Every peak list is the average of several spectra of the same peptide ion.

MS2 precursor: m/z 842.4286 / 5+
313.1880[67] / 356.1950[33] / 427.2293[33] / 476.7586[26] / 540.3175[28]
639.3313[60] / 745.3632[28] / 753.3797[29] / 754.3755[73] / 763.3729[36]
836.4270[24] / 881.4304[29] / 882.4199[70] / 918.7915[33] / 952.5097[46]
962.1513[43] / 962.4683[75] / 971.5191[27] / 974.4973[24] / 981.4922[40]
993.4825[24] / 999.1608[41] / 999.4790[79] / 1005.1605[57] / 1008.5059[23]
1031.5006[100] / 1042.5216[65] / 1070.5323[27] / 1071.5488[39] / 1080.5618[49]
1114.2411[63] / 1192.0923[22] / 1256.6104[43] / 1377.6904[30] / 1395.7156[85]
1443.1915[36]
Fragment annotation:
639.3313: y5
754.3755: y6
882.4199: y7
981.4922: y8
763.3729: y13^2
1070.5323: y18^2
962.1513: y24^3
1042.5216: y26^3
356.1950: b3
427.2293: b4
540.3175: b5
952.5097: b9-18
313.1880: int. QAI
Top candidate: VQQAIDTITLLQMEIEELKEKNN(+0.98)SLSQEVQN(+0.98)AQHQR (about even, 60%); else VQQAIDTITLLQMEIEELKEKN(+0.98)NSLSQEVQN(+0.98)AQHQR (less likely, 30%)
The fragments leave the site open.

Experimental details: Taxon: Escherichia coli. Spectra were acquired by HCD fragmentation.